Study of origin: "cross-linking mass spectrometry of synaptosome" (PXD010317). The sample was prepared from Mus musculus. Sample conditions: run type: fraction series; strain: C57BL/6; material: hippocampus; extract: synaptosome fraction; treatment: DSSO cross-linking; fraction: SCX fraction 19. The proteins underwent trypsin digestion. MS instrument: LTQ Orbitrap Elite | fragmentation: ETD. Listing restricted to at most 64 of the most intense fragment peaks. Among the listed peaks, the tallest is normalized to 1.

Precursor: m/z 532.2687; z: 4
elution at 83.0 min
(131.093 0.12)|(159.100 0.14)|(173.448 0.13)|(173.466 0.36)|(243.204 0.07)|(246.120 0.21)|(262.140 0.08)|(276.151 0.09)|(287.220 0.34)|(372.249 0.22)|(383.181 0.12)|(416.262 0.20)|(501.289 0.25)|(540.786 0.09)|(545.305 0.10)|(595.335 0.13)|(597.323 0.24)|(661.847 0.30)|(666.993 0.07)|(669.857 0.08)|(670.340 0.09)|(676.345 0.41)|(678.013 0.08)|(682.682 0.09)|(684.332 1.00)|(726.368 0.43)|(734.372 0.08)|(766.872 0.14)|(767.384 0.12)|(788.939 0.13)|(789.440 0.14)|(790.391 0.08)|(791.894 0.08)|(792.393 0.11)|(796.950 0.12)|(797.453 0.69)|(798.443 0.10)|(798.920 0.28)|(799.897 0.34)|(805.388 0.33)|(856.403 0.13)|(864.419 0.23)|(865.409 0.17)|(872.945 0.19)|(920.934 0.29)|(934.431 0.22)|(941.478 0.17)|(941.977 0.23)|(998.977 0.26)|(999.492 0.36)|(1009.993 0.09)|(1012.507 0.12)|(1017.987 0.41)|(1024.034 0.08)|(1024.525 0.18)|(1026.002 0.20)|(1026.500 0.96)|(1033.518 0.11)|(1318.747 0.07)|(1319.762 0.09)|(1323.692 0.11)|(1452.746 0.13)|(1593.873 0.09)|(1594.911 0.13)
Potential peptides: {"LREEMEEITQQQLVHDK": "high, 99%"}
Mass error: -0.8 ppm | Backbone bonds with an ion: 11 of 16 | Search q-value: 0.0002 | Stretches of unproven order: L1-R2, T9-Q12, L13-V14
Ion assignments: z12++ (726.368), c5+ (676.345), c2+ (287.220), c6+ (805.388), z11++ (661.847), z15++ (920.934), c16++ (998.977), z10++ (597.323), c15++ M+1 (941.977), c7+ (934.431), z2+ (246.120), c3+ (416.262), c14++ (872.945), c15++ (941.478), c12++ (766.872), z5+ (595.335), z14++ (856.403), z3+ (383.181), z1+ (131.093), z13++ M+1 (792.393), z11+H+ (1323.692), c4+ (545.305), z9++ (540.786), z13++ (791.894), y2+ (262.140)